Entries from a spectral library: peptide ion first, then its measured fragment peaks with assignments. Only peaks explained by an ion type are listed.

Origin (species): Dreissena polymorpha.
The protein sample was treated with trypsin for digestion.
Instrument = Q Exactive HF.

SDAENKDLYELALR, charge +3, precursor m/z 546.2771
136.076 (999) imm(Y)
175.119 (927) y1
601.367 (442) y5
472.323 (421) y4
764.429 (298) y6
359.240 (295) y3
992.544 (273) y8
203.066 (267) b2
158.092 (255) y1-NH3
175.071 (240) a2
173.091 (183) internal-AE-CO
760.316 (183) b7
288.203 (133) y2
877.510 (119) y7
201.087 (100) internal-AE
271.177 (56) y2-NH3
742.292 (53) b7-H2O
583.355 (53) y5-H2O
873.395 (50) b8
293.113 (49) internal-YE
185.128 (49) internal-LA
342.214 (44) y3-NH3
243.145 (39) internal-NK
157.133 (38) internal-LA-CO
314.170 (34) internal-ELA
265.117 (32) internal-YE-CO
Estimated confidence: confident, 99%

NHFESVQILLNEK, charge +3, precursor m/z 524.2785
252.109 (999) b2
129.102 (841) y1-H2O
503.282 (738) y4
120.081 (703) imm(F)
615.251 (632) b5
616.366 (631) y5
597.238 (560) b5-H2O
390.197 (546) y3
399.175 (459) b3
696.308 (416) b6-H2O
147.113 (411) y1
528.216 (386) b4
258.145 (376) y2-H2O
235.082 (359) b2-NH3
130.086 (341) y1-NH3
729.446 (325) y6
110.071 (312) imm(H)
373.172 (289) y3-NH3
842.378 (287) b7
228.134 (260) internal-VQ
199.180 (251) internal-IL-CO
227.175 (249) internal-IL
276.156 (245) y2
840.480 (239) y7-NH3
244.092 (179) internal-NE
714.323 (173) b6
214.154 (87) internal-QI-CO
242.148 (83) internal-QI
216.098 (77) internal-NE-CO
341.218 (72) internal-VQI
420.255 (70) y7-H2O++
Estimated confidence: confident, 99%

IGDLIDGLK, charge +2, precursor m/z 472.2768
86.097 (999) imm(L/I)
317.218 (135) y3
830.464 (132) y8
286.139 (124) b3
147.113 (69) y1
432.246 (65) y4
143.118 (62) a2
129.102 (60) y1-H2O
171.113 (58) b2
545.329 (52) y5
658.413 (41) y6
84.081 (41) imm(K-NH3)
130.087 (17) y1-NH3
773.440 (15) y7
371.228 (15) a4
399.226 (14) b4
201.123 (13) internal-DL-CO
229.120 (12) internal-DL
88.039 (11) imm(D)
Estimated confidence: confident, 99%

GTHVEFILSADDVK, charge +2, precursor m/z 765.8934
296.135 (999) b3
110.071 (698) imm(H)
129.102 (667) y1-H2O
147.113 (462) y1
1136.576 (430) y10
246.181 (344) y2
120.081 (301) imm(F)
1235.655 (262) y11
130.086 (260) y1-NH3
395.204 (254) b4
278.125 (220) b3-H2O
634.303 (209) y6
237.134 (191) internal-HV
524.245 (189) b5
671.315 (188) b6
1007.541 (175) y9
747.389 (174) y7
860.467 (158) y8
784.397 (142) b7
209.139 (142) internal-HV-CO
361.210 (133) y3
367.209 (132) a4
389.131 (128) internal-SADD
897.481 (121) b8
1118.575 (121) y10-H2O
547.273 (103) y5
476.234 (62) y4
201.124 (57) internal-LS
159.077 (48) b2
302.098 (45) internal-ADD
390.202 (40) internal-EFI
489.271 (38) internal-VEFI
Estimated confidence: confident, 99%

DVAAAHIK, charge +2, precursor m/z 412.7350
187.108 (999) a2
86.097 (462) imm(L/I)
129.102 (379) y1-H2O
84.081 (216) imm(K-NH3)
351.177 (209) internal-AAAH
610.365 (195) y6
215.103 (193) b2
110.072 (192) imm(H)
72.081 (155) imm(V)
280.139 (86) internal-AAH
539.328 (72) y5
130.086 (71) y1-NH3
397.255 (71) y3
251.150 (68) internal-HI
147.112 (63) y1
209.103 (53) internal-AH
468.293 (45) y4
223.155 (26) internal-HI-CO
393.223 (19) internal-AAHI
322.185 (19) internal-AHI
88.040 (18) a1
181.108 (15) internal-AH-CO
286.140 (15) b3
Estimated confidence: confident, 98%